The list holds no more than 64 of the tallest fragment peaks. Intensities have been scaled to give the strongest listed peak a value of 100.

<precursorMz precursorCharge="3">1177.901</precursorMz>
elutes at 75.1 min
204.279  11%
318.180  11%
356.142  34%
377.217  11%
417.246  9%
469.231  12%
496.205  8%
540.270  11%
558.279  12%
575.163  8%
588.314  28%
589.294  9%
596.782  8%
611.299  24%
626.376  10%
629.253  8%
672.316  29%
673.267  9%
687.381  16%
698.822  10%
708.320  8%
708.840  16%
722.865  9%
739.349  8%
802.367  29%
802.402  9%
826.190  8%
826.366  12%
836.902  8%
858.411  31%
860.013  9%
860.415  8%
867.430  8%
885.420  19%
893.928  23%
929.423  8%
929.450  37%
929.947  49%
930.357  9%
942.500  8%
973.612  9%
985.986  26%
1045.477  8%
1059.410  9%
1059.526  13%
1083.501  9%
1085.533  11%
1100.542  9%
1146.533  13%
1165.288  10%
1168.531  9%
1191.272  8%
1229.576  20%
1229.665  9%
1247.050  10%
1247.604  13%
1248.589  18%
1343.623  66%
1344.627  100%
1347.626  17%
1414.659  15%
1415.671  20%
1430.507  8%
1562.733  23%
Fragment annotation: b2 = 318.180 | internal PEE = 356.142 | y3 = 377.217 | b3 = 417.246 | internal PEEL = 469.231 | b5 = 588.314 | internal PEELAA = 611.299 | y12^2 = 672.316 | b6 = 687.381 | y13-H2O^2 = 698.822 | b7 = 802.402 | y7 = 826.366 | b10 = 1045.477 | y10 = 1083.501 | y20-H2O^2 = 1085.533 | b11 = 1146.533 | b12-H2O = 1229.576 | b12 = 1247.604 | y12 = 1343.623 | b13 = 1344.627 | y13 = 1414.659 | y13+i = 1415.671
Top hit: [+57.0215]-IFVGNVDGADTTPEELAALFAPYGTVMSC[+57.0215]AVMK
Estimated confidence: 0.40
Other contenders: something else (0.60)
Measured neutral mass: 3530.681 Da

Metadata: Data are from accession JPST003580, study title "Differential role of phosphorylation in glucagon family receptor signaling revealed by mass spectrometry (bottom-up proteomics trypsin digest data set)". The sample comes from Homo sapiens. Conditions of this sample: strain: FreeStyle 293-F; material: cells; treatment: biotinylated GCGR antagonist; dose: 1 µM; time: 10 min. Peptides were generated by digestion with trypsin.